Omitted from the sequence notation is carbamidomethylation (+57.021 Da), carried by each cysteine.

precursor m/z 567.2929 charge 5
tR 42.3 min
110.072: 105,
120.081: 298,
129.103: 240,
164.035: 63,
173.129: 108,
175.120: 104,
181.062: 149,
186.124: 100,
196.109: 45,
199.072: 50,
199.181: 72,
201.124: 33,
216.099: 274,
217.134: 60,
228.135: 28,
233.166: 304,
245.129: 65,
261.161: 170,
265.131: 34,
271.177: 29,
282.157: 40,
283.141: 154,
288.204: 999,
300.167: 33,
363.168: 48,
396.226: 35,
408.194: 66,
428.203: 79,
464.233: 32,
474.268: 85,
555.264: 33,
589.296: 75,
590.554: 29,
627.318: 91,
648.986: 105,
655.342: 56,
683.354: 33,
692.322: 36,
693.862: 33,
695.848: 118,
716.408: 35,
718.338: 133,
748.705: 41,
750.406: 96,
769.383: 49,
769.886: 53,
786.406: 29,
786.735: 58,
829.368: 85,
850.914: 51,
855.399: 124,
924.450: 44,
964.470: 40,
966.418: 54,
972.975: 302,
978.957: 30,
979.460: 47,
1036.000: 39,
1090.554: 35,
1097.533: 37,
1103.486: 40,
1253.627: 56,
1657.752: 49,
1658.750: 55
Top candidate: SQFLINGKPFYFHGVNKHEDADIR
Reliability: 0.99
Modified residues: none
Formula: C130H190N36O36
Intensity explained: 72%
Bond coverage: 16 of 23
Source protein: Beta-glucuronidase (GUSB, P08236)
Position in protein: 334-357
Organism: Homo sapiens
Measured neutral mass: 2831.428 Da
Order not shown by the fragments: S1-Q2, I5-K8, G14-V15, N16-K17, A21-D22
Marked peaks: 175.120 -> y1, 288.204 -> y2, 474.268 -> y4, 589.296 -> y5, 718.338 -> y6, 855.399 -> y7, 428.203 -> y7++, 1097.533 -> y9, 1253.627 -> y11, 627.318 -> y11++, 695.848 -> y12++, 464.233 -> y12+++, 769.383 -> y13++, 850.914 -> y14++, 924.450 -> y15++, 972.975 -> y16++, 648.986 -> y16+++, 786.406 -> y20+++, 216.099 -> b2, 363.168 -> b3, 271.177 -> y2-NH3, 964.470 -> y16-NH3++, 199.072 -> b2-NH3, 186.124 -> int. GK, 217.134 -> int. PF-CO, 228.135 -> int. IN, 233.166 -> int. FL-CO, 245.129 -> int. PF, 261.161 -> int. FL, 300.167 -> int. NGK, 408.194 -> int. PFY, 555.264 -> int. PFYF, 692.322 -> int. PFYFH, 110.072 -> imm(H), 120.081 -> imm(F), 769.886 -> y13++ 13C, 786.735 -> y20+++ 13C

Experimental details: The biological material was derived from Homo sapiens. Enzyme used for proteolysis: trypsin. Ions fragmented via HCD.